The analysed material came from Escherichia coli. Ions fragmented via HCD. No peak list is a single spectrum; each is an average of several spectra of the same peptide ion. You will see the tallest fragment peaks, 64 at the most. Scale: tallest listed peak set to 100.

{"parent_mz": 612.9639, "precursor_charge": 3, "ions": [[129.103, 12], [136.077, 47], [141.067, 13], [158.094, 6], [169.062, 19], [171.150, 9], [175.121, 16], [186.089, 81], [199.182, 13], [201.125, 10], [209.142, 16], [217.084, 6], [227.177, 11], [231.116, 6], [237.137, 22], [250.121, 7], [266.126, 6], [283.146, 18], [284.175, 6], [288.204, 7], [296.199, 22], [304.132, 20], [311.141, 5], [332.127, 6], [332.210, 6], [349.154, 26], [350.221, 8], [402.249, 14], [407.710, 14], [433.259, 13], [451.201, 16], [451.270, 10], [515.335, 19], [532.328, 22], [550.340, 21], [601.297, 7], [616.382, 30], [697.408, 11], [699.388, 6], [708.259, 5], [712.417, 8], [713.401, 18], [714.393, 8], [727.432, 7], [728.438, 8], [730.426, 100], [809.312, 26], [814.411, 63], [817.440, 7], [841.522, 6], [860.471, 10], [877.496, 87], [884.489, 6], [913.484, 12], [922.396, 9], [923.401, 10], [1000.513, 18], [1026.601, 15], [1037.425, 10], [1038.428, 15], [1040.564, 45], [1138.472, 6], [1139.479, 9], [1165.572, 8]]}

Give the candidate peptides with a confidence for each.
HVITVFTDITCGYCHK, probability 0.99

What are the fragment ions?
136.077: immonium Y
237.137: b(2)
532.328: b(5)-H2O
550.340: b(5)
209.142: a(2)
433.259: b(4)-H2O
129.103: y(1)-H2O
913.484: b(8)
697.408: b(6)
451.270: b(4)
350.221: b(3)
284.175: y(2)
332.210: b(3)-H2O

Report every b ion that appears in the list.
b2, b3, b4, b5, b6 and b8.